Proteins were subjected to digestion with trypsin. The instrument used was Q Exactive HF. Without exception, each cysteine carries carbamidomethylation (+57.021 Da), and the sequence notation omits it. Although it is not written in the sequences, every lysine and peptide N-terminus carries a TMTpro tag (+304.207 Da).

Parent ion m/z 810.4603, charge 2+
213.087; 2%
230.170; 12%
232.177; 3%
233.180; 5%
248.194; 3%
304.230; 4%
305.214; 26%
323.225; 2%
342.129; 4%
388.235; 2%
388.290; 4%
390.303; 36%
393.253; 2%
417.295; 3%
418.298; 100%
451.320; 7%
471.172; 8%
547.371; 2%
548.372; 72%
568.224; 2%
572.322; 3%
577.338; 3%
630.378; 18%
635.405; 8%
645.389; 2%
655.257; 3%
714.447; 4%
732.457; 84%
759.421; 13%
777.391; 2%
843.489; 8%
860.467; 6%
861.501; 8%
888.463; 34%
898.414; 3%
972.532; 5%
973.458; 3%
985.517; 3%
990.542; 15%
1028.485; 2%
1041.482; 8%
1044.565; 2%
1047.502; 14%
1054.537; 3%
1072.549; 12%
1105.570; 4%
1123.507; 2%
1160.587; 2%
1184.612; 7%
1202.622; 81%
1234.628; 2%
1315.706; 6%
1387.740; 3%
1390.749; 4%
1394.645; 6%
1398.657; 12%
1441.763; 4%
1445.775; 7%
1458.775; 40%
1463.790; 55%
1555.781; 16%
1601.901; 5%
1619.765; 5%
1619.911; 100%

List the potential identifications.
* LPDEEPSPK | confident, 99%

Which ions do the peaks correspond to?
[(213.087, "internal-PD"), (305.214, "intact tag"), (342.129, "internal-PDE"), (390.303, "a1"), (418.298, "b1"), (451.320, "y1"), (471.172, "internal-PDEE"), (548.372, "y2"), (568.224, "internal-PDEEP"), (630.378, "b3"), (635.405, "y3"), (655.257, "internal-PDEEPS"), (714.447, "y4-18"), (732.457, "y4"), (759.421, "b4"), (843.489, "y5-18"), (860.467, "a5"), (861.501, "y5"), (888.463, "b5"), (972.532, "y6-18"), (985.517, "b6"), (990.542, "y6"), (1054.537, "b7-18"), (1072.549, "b7"), (1105.570, "y7"), (1184.612, "y8-18"), (1202.622, "y8"), (1619.911, "precursor")]